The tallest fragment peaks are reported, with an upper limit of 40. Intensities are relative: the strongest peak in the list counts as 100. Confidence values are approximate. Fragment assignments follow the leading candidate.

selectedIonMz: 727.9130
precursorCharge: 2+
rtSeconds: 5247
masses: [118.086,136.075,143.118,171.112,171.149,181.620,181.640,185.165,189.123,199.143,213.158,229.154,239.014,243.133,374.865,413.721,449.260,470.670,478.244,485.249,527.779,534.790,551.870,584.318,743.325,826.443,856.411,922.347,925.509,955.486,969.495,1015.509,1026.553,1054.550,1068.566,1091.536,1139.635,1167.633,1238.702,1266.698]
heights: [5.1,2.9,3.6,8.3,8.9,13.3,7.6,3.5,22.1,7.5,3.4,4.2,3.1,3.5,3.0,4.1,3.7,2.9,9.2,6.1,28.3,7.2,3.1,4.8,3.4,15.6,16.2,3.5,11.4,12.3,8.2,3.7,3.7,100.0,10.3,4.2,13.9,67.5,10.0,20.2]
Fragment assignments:
118.086 → y1
189.123 → y2
199.143 → b2
826.443 → b7
413.721 → b7^2
925.509 → b8
1054.550 → b9
527.779 → b9^2
1167.633 → b10
584.318 → b10^2
1266.698 → b11
171.112 → y2-H2O
171.149 → a2
1026.553 → a9
1139.635 → a10
1238.702 → a11
185.165 → internal-VL-CO
213.158 → internal-VL
243.133 → internal-EL
Peptide call: VVLQRDDVELVAV
Certainty: very strong, 99%
Mods: none; Formula: C64H111N17O21; Theoretical neutral mass: 1453.8140 Da; Precursor error: -1.8 ppm; Share of listed intensity explained: 72%; Neutral mass: 1453.811 Da; Termini: one end was not made by the enzyme; Order taken from the database: L3-D7

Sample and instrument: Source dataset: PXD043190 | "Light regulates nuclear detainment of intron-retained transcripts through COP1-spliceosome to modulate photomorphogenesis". The sample derives from Arabidopsis thaliana. Experimental condition: genotype: DCS1 overexpression (YFP tag); treatment: immunoprecipitation bait DCS1 (YFP tag). Proteins were cut into peptides with trypsin. Run on Orbitrap Fusion, fragmented with HCD.